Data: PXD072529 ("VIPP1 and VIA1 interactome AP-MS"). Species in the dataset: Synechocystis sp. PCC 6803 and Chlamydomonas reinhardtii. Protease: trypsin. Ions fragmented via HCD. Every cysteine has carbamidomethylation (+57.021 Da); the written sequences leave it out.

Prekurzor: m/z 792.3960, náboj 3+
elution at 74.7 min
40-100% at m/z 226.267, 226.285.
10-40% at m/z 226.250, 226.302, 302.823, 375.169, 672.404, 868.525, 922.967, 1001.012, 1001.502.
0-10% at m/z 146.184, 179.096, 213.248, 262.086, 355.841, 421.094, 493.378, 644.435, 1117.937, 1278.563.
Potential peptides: {"M(+15.99)NLGVGAYRDDNGQPVVLDAVR": "60%", "other": "40%"}
Observed mass: 2374.166 Da
Peak labels: b2 at 262.086; b3 at 375.169; y6 at 672.404; y8 at 868.525; y17++ at 922.967; y19++ at 1001.012